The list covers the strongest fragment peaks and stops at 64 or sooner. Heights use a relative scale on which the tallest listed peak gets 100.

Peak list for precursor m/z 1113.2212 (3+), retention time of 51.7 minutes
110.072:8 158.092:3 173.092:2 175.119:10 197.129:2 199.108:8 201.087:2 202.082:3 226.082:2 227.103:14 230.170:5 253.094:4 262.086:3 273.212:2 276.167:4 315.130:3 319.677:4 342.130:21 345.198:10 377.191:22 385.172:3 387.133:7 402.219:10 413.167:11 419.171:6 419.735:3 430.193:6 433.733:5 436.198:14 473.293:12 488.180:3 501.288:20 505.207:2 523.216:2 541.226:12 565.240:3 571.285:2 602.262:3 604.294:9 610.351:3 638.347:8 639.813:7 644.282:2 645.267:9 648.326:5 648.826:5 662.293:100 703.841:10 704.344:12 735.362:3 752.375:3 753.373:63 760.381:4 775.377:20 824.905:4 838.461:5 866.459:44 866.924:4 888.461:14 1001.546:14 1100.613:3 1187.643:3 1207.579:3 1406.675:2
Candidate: (tmt)-DGVHDIPEDAQLETAENSSVIIIPEC(cam)TR
Estimated confidence: almost certain, 99%
Modified residues: a TMT 6/10/11-plex tag on the N-terminus and carbamidomethylation on C26
Formula: C138[13C]4H230N37[15N]O52S
Calculated mass: 3336.6347 Da
Matched intensity: 94%
Cleavages seen: 21 of 27
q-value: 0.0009
Neutral mass: 3336.642 Da
Order not shown by the fragments: P7-D9, T14-S18
Marked peaks: y1 (175.119) | y2 (276.167) | y3 (436.198) | y4 (565.240) | y5 (662.293) | y6 (775.377) | y7 (888.461) | y8 (1001.546) | y9 (1100.613) | y10 (1187.643) | b1 (345.198) | b2 (402.219) | b3 (501.288) | b4 (638.347) | b4^2 (319.677) | b5 (753.373) | b5^2 (377.191) | b6 (866.459) | b6^2 (433.733) | b9 (1207.579) | b9^2 (604.294) | b10^2 (639.813) | b11 (1406.675) | b11^2 (703.841) | b12^2 (760.381) | b13^2 (824.905) | y1-NH3 (158.092) | y3-NH3 (419.171) | y5-H2O (644.282) | y5-NH3 (645.267) | b5-H2O (735.362) | b14-NH3^2 (866.924) | a3 (473.293) | a4 (610.351) | a6 (838.461) | int TA (173.092) | int PE-CO (199.108) | int AE (201.087) | int NS (202.082) | int PE (227.103) | int HD (253.094) | int C(cam)T (262.086) | int DAQ (315.130) | int PED (342.130) | int PEC(cam) (387.133) | int PEDA (413.167) | int PEC(cam)T (488.180) | int PEDAQ (541.226) | Imm-H (110.072) | tag ion (230.170) | b11^2 isotope (704.344)

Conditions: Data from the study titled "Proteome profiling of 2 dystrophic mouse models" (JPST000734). The sample under study is from Mus musculus. The sample: strain: C57BL/6 background; material: tibialis anterior muscle; health: mixed: healthy and Duchenne muscular dystrophy models; time: 80 weeks of age; multiplexed genotypes: wild type, mdx, mdx52 (3 mice each); fraction: IEF fraction 03. Enzyme used for proteolysis: trypsin. Tandem mass spectra were obtained on Q Exactive by means of HCD fragmentation.